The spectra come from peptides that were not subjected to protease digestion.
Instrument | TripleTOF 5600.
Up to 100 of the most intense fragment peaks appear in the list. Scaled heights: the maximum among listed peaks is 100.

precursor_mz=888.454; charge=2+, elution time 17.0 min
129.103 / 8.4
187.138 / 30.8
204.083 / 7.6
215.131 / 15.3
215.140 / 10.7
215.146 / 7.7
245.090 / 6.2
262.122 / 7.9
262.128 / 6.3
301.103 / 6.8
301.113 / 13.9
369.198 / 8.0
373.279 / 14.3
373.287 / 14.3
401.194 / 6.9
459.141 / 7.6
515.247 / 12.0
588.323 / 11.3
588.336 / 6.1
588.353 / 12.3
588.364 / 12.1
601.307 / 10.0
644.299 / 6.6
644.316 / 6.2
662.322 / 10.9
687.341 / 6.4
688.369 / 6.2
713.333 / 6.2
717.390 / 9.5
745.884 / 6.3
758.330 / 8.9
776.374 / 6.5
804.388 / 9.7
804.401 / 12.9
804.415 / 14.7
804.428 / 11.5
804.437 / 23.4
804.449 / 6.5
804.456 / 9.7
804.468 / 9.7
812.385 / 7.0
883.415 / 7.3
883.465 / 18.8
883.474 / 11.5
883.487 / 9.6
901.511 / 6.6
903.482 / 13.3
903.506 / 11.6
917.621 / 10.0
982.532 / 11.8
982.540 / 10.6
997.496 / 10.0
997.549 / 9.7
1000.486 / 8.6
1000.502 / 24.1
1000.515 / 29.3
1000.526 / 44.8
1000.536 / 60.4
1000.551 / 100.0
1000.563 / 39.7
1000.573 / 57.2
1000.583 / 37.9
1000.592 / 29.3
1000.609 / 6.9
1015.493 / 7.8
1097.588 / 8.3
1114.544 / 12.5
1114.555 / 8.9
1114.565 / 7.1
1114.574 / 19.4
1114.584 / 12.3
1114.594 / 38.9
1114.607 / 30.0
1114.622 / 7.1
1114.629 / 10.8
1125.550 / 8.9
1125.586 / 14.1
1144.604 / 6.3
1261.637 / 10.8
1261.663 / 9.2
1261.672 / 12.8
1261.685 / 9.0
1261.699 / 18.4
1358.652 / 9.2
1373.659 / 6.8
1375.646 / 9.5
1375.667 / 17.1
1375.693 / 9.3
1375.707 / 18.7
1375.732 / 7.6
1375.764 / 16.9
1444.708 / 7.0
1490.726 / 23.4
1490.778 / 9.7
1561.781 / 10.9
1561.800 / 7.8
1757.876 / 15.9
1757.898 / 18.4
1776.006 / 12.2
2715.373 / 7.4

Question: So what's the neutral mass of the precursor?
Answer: 1774.893 Da, i.e. (m/z − 1.00728) × 2.

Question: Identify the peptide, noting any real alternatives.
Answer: TLADNFNPVSEERGKV
Confidence in the match: very strong, 99%
Also possible: none

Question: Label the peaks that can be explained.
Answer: 588.35 is y5, 717.39 is y6, 804.42 is y7, 903.48 is y8, 1000.54 is y9, 1114.58 is y10, 1261.66 is y11, 1375.69 is y12, 688.37 is y12(2+), 1490.73 is y13, 745.88 is y13(2+), 1561.78 is y14, 215.14 is b2, 401.19 is b4, 515.25 is b5, 662.32 is b6, 776.37 is b7, 982.53 is y9-H2O, 1097.59 is y10-NH3, 1358.65 is y12-NH3, 644.30 is b6-H2O, 758.33 is b7-H2O, 187.14 is a2, 301.11 is ADN internal